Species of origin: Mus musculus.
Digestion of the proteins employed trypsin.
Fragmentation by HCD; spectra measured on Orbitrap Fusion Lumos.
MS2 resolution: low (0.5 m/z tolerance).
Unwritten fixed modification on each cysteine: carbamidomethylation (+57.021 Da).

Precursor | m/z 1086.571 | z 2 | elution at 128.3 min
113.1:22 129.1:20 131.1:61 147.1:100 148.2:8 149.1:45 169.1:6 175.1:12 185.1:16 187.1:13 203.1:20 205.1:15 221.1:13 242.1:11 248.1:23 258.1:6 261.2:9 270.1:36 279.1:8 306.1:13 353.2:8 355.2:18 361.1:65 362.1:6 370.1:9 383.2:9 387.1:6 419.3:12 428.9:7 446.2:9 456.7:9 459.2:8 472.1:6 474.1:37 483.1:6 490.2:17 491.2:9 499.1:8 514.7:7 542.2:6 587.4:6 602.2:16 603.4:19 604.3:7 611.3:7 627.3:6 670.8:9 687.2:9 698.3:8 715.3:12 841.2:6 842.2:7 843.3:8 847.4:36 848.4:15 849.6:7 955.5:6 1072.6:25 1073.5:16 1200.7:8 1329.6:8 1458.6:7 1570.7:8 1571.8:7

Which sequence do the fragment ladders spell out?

Precursor m/z 1086.571, charge 2+, neutral mass 2171.127 Da.

y-ion ladder, read starting at the C-terminus, from H2O plus a proton (19.018):
y1 175.1: +156.1 = R
y2 306.1: +131.0 = M
y3 419.3: +113.2 = L/I
y4 490.2: +70.9 = A
y5 603.4: +113.2 = L/I
y7 847.4: +244.0 = a gap that could be D + E, or F + P, or L/I + M, or M(+15.99) + P
y9 1072.6: +225.2 = a gap that could be K/Q + P
y10 1200.7: +128.1 = K/Q
y11 1329.6: +128.9 = E
y13 1570.7: +241.1 = a gap that could be K/Q + L/I
Taking the last y ion from MH+ leaves 601.4 = a gap (residues unknown)

We read the b series from the N-terminus, starting from a proton (1.007):
b2 248.1: +247.1 = a gap that could be C(+57.02) + S
b3 361.1: +113.0 = L/I
b4 474.1: +113.0 = L/I
b5 602.2: +128.1 = K/Q
b6 715.3: +113.1 = L/I
b7 843.3: +128.0 = K/Q

Result: (247.1 Da)LL(K/Q)L(K/Q)E(K/Q)(225.2 Da)(244.0 Da)LALMR, incomplete where a mass is shown. L = Leu or Ile.

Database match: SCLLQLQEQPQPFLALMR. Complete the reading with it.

Gap 247.1 -> SC(+57.02) (247.063)
Gap 225.2 -> PQ (225.111)
Gap 244.0 -> PF (244.121)
Its calculated mass is 2171.123 Da, and the precursor gives 2171.127.

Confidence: 99%
Assigned peaks: y1 (175.1), y2 (306.1), y3 (419.3), y4 (490.2), y5 (603.4), y7 (847.4), y9 (1072.6), y10 (1200.7), y11 (1329.6), y13 (1570.7), b2 (248.1), b3 (361.1), b4 (474.1), b5 (602.2), b6 (715.3), b7 (843.3), b6-NH3 (698.3), b8-NH3 (955.5), a4 (446.2), b3 isotope (362.1), y5 isotope (604.3), y7 isotope (848.4), y9 isotope (1073.5), y13 isotope (1571.8)